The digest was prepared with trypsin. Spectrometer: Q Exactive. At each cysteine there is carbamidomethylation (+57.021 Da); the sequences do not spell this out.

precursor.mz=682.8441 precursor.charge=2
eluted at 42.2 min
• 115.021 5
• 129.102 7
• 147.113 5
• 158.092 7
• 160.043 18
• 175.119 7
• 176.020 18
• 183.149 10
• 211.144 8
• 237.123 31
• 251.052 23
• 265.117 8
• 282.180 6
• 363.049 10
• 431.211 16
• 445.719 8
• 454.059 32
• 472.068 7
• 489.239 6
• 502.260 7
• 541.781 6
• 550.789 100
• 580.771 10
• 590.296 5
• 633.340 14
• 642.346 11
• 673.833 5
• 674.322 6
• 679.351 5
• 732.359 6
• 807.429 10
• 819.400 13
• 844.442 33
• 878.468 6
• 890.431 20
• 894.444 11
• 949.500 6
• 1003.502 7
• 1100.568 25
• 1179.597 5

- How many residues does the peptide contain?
  Length: 12 residues.

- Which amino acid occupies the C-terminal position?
  Arginine (R).

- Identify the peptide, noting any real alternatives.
  TYPLASKDEQGR (prob. 0.99)

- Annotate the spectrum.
  - y1-NH3, 158.09
- y1, 175.12
- internal PL-CO, 183.15
- internal PL, 211.14
- a2, 237.12
- b2, 265.12
- internal PLA, 282.18
- y8++, 445.72
- y4, 489.24
- y9++, 502.26
- y10-H2O++, 541.78
- y10++, 550.79
- p-H2O++, 673.83
- p-NH3++, 674.32
- y6, 732.36
- y7, 819.40
- y8, 890.43
- y9, 1003.50
- y10, 1100.57

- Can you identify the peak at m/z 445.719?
  It is y8++ at m/z 445.719: the last 8 residues (ASKDEQGR), charge 2+.

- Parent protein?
  Inosine-5'-monophosphate dehydrogenase (guaB, Q9HXM5), residues 205 to 216.

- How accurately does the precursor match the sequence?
  From the calculated m/z, 682.8439, an error of +0.3 ppm follows.

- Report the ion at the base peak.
  The peak at m/z 550.789 is assigned to y10++, which represents the last 10 residues (PLASKDEQGR), charge 2+.